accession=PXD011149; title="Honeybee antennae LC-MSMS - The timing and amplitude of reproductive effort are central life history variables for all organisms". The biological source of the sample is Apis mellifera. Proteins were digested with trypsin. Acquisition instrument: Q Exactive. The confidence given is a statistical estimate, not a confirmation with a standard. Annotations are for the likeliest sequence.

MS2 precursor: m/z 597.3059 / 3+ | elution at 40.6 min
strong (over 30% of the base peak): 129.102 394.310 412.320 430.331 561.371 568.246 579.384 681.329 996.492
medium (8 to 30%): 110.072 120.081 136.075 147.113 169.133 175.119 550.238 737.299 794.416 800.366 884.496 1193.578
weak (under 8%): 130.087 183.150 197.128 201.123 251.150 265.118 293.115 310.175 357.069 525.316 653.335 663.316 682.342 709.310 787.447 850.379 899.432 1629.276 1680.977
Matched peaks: 110.072 = Imm-H, 129.102 = y1-H2O, 130.087 = y1-NH3, 147.113 = y1, 525.316 = y5, 550.238 = b5-H2O, 568.246 = b5, 653.335 = a6, 663.316 = b6-H2O, 681.329 = b6, 794.416 = b7, 800.366 = y7, 899.432 = y8, 996.492 = y9
Top candidate: HSQSQLLPVC(cam)DAGHIK
Reliability: fairly high, 90%
Modifications: carbamidomethylation on C10 | Chemical formula: C76H124N24O24S | Calculated monoisotopic mass: 1788.8941 Da | Intensity explained: 30% | Cleavages seen: 7 of 15 | Neutral mass: 1788.896 Da